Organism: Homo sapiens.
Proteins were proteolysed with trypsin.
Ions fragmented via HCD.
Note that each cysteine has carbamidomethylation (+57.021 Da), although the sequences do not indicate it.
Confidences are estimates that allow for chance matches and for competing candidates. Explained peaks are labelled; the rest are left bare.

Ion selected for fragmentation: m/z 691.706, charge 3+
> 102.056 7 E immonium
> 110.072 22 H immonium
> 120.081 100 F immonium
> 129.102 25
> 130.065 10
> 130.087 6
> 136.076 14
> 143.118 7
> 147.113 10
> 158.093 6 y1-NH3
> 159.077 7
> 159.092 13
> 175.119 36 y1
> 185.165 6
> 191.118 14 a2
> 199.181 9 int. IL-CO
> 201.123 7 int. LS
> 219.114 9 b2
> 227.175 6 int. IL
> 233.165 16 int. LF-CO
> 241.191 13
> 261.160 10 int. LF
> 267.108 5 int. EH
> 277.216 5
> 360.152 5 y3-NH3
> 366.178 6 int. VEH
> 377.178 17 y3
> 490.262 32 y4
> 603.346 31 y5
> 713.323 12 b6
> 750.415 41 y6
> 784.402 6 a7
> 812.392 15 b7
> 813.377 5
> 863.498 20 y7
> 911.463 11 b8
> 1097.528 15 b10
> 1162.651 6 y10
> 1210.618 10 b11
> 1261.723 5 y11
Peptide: FAEVEHVVN[Deamidated]AILFLLSDR - almost certain, 99%
PTMs: deamidation on N9
Theoretical neutral mass: 2072.0942 Da
Intensity explained: 80%
Cleavages seen: 11 of 17
Species: Homo sapiens
Neutral mass: 2072.096 Da
Order taken from the database: F1-A2, E3-H6, N9-A10, S16-D17